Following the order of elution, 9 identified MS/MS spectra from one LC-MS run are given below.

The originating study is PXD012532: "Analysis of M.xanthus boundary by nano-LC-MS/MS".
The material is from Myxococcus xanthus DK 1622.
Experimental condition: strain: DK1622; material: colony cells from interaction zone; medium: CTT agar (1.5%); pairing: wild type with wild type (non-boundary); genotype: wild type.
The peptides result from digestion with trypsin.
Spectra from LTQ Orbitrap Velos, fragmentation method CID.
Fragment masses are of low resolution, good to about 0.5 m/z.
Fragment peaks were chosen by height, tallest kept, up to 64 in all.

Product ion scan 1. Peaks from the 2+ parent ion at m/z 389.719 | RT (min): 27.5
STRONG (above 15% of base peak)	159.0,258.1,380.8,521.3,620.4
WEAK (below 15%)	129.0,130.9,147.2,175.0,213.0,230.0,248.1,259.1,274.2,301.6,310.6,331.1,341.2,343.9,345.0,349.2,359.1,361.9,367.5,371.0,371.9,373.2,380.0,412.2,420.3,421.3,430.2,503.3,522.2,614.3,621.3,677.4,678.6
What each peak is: 521.3 (y5); 620.4 (y6); 380.8 (prec-H2O^2+); 258.1 (b3); 159.0 (b2); 677.4 (y7); 522.2 (y5 isotope); 420.3 (y4); 621.3 (y6 isotope); 310.6 (y6^2+); 359.1 (b4); 349.2 (y3); 130.9 (a2); 341.2 (b4-H2O); 678.6 (y7 isotope); 430.2 (b5); 248.1 (y2); 421.3 (y4 isotope)
Peptide candidates: {"TGVTATTK": "near certain"}

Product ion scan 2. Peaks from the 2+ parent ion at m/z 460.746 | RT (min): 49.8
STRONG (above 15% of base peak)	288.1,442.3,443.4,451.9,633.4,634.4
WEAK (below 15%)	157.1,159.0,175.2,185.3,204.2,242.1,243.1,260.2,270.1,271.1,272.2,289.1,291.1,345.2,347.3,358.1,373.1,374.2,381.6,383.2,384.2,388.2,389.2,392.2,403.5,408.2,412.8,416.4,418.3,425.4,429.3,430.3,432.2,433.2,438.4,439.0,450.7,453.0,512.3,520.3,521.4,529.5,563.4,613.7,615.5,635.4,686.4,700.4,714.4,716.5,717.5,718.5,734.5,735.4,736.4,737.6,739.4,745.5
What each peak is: 451.9 (prec-H2O^2+); 633.4 (y6); 634.4 (y6 isotope); 288.1 (b2); 520.3 (y5); 392.2 (y4); 734.5 (y7); 260.2 (a2); 291.1 (y3); 512.3 (b4-NH3); 204.2 (y2); 383.2 (b3-H2O); 716.5 (y7-H2O); 700.4 (b6-NH3); 270.1 (b2-H2O); 521.4 (y5 isotope)
Peptide candidates: {"WTIQTSGK": "near certain"}

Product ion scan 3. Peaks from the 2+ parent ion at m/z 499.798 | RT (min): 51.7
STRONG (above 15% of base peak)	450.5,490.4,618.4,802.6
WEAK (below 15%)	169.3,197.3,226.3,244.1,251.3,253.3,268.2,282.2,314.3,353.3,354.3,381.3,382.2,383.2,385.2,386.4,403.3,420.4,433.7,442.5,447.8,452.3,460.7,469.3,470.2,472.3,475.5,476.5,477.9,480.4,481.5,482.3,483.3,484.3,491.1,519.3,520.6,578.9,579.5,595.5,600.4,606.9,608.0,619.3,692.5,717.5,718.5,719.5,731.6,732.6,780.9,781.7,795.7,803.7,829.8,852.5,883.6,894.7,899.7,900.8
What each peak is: 450.5 (y9^2+); 802.6 (y8); 618.4 (y6); 381.3 (b4); 731.6 (y7); 803.7 (y8 isotope); 519.3 (y5); 619.3 (y6 isotope); 353.3 (a4); 899.7 (y9); 480.4 (b5); 420.4 (y4); 169.3 (a2); 197.3 (b2); 268.2 (b3); 719.5 (b8-H2O); 900.8 (y9 isotope); 732.6 (y7 isotope); 382.2 (b4 isotope); 852.5 (b9); 600.4 (y6-H2O)
Peptide candidates: {"VPAIVVSADK": "near certain"}

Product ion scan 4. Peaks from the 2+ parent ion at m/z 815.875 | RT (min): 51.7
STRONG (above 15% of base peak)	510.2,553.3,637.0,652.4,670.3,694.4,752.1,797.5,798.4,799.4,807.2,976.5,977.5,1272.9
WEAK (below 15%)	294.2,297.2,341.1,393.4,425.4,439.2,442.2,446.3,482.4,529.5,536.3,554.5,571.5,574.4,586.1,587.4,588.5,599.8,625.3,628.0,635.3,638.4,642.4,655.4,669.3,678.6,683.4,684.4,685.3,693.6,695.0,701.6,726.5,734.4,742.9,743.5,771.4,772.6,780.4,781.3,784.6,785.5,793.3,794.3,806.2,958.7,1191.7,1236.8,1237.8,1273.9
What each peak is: 637.0 (y11^2+); 976.5 (y8); 807.2 (prec-H2O^2+); 977.5 (y8 isotope); 752.1 (y13^2+); 694.4 (y12^2+); 510.2 (b5-NH3); 341.1 (b3-H2O); 439.2 (b4-NH3); 742.9 (b13^2+ or y13-H2O^2+); 685.3 (y5); 638.4 (b6-NH3); 294.2 (y2); 655.4 (b6); 734.4 (b7-H2O)
Peptide candidates: {"QDDPAKPGHFDEFK": "near certain"}

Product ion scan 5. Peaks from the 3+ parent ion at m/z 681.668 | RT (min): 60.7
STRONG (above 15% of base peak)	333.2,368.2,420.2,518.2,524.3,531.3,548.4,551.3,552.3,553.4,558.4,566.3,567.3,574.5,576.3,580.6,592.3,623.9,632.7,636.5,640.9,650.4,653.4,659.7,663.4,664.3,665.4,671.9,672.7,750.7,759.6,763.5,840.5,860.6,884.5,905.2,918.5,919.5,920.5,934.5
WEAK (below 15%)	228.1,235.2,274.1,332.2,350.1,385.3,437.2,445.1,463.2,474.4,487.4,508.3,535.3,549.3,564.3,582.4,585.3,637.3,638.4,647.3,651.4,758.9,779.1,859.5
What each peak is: 650.4 (y5); 548.4 (b9^2+); 763.5 (y6); 905.2 (y15^2+); 640.9 (b11^2+); 840.5 (y14^2+); 580.6 (y10^2+); 884.5 (b7); 487.4 (y4); 651.4 (y5 isotope); 235.2 (b2); 779.1 (b13^2+); 758.9 (y13^2+); 385.3 (b6^2+)
Peptide candidates: {"SFEYNKDPNGQIYAIQR": "near certain"}

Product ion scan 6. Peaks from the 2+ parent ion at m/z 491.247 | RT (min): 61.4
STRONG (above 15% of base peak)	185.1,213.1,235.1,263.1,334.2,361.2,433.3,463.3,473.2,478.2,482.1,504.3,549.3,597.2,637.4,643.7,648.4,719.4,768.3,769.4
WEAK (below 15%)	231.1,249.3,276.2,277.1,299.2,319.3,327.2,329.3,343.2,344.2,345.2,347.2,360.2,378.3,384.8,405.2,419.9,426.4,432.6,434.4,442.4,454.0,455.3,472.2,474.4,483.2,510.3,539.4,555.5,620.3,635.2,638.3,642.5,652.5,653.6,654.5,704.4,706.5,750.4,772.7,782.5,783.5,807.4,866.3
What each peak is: 549.3 (y5); 433.3 (b4); 482.1 (prec-H2O^2+); 719.4 (y7); 648.4 (y6); 334.2 (b3); 263.1 (b2); 478.2 (y4); 504.3 (b5); 235.1 (a2); 635.2 (b6); 866.3 (y8); 706.5 (b7); 347.2 (y3); 276.2 (y2); 434.4 (b4 isotope); 807.4 (b8); 360.2 (y7^2+)
Peptide candidates: {"DFAVAMATR": "near certain"}

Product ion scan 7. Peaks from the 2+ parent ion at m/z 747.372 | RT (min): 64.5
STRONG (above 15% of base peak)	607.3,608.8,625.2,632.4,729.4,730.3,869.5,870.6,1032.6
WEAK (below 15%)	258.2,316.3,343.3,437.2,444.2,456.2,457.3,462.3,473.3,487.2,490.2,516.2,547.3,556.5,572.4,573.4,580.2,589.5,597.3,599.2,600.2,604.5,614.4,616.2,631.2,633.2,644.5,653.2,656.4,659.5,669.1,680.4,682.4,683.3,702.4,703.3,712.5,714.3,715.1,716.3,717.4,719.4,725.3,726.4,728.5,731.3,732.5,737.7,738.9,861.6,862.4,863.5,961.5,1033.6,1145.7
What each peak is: 869.5 (y8); 1032.6 (y9); 625.2 (b5); 607.3 (b5-H2O); 870.6 (y8 isotope); 653.2 (y11^2+); 1145.7 (y10); 462.3 (b4); 444.2 (b4-H2O); 1033.6 (y9 isotope); 573.4 (y10^2+); 597.3 (a5)
Peptide candidates: {"TSC[Carbamidomethyl]LYPNAELVAR": "very likely"}

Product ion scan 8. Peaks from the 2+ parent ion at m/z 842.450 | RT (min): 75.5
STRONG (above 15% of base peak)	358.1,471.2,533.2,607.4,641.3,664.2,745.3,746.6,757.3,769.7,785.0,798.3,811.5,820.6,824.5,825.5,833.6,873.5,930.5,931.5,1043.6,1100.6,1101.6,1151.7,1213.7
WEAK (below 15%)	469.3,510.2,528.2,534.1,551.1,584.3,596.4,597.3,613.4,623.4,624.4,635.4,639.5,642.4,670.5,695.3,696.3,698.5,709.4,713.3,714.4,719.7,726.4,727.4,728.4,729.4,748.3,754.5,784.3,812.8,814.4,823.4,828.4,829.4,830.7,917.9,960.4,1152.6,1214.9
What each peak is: 745.3 (y7); 930.5 (y9); 1100.6 (y11); 533.2 (y5); 1101.6 (y11 isotope); 1043.6 (y10); 931.5 (y9 isotope); 641.3 (b6); 785.0 (y15^2+); 1151.7 (b11); 607.4 (y12^2+); 873.5 (y8); 358.1 (b3); 471.2 (b4); 1213.7 (y12); 664.2 (y13^2+); 833.6 (prec-H2O^2+); 811.5 (b8); 754.5 (b7); 728.4 (y14^2+ or y7-NH3); 727.4 (y7-H2O); 534.1 (y5 isotope); 584.3 (b5); 1152.6 (b11 isotope); 642.4 (b6 isotope); 623.4 (b6-H2O); 726.4 (a7); 613.4 (a6)
Peptide candidates: {"DLELLGLGKPDAASER": "near certain"}

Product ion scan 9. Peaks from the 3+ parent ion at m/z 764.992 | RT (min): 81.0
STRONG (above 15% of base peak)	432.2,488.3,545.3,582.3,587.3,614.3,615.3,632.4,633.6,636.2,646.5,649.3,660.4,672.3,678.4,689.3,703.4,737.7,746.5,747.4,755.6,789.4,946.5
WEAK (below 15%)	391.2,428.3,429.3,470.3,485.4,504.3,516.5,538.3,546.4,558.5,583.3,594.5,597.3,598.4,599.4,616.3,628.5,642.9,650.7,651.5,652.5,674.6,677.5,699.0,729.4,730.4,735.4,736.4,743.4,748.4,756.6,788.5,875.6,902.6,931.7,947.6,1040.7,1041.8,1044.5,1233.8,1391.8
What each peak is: 746.5 (b7); 789.4 (y6); 545.3 (y4); 432.2 (y3); 689.3 (b6); 902.6 (y7); 429.3 (b4); 931.7 (b16^2+); 516.5 (y8^2+)
Peptide candidates: {"EELGEMGEEEEELDELQER": "very likely"}